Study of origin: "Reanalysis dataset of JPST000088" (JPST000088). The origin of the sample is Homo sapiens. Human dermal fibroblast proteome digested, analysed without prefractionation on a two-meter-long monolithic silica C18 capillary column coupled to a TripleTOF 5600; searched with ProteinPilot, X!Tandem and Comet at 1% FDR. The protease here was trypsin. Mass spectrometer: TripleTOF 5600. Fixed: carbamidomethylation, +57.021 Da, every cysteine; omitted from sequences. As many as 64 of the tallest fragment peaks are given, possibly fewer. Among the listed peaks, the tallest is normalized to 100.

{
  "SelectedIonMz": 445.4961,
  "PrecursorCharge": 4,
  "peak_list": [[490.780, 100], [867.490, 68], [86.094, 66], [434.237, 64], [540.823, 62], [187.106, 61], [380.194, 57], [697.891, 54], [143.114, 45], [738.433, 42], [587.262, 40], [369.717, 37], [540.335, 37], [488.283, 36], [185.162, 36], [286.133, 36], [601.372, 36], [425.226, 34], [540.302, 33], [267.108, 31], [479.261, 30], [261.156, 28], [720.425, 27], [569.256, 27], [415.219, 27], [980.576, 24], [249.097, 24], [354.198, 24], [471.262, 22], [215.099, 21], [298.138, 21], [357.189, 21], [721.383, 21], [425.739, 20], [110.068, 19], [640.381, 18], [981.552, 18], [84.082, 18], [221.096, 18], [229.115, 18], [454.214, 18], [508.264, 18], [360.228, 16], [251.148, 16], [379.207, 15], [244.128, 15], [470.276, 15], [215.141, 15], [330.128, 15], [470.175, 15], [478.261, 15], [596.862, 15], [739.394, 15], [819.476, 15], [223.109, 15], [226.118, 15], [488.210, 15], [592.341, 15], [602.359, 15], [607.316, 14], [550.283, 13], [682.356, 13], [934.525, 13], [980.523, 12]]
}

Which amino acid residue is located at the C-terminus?
Lysine, K.

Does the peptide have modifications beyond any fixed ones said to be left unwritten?
Modifications to report: none.

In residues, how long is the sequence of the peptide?
16 residues long.

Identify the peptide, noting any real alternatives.
GLDVDSLVIEHIQVNK (very high, 99%)

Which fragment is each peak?
84.082 is immonium K-NH3; 86.094 is immonium L/I; 110.068 is immonium H; 244.128 is y(2)-NH3; 261.156 is y(2); 330.128 is internal DVD; 360.228 is y(3); 369.717 is y(6)++; 380.194 is internal IEH; 415.219 is internal VDSL; 425.226 is y(7)-H2O++; 434.237 is y(7)++; 470.276 is y(4)-H2O; 471.262 is y(4)-NH3; 479.261 is internal VIEH; 488.283 is y(4); 490.780 is y(8)++; 569.256 is b(6)-H2O; 587.262 is b(6); 596.862 is y(10)++; 601.372 is y(5); 640.381 is y(11)++; 697.891 is y(12)++; 738.433 is y(6)

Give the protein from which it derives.
Large ribosomal subunit protein uL22 (RPL17, P18621), residues 106 to 121.

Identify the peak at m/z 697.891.
Ion: y(12)++. m/z: 697.891. Corresponds to the last 12 residues (DSLVIEHIQVNK), charge 2+.

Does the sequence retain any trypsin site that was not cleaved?
No missed cleavages.

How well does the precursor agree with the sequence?
The expected m/z is 445.4966, making the error -1.2 ppm.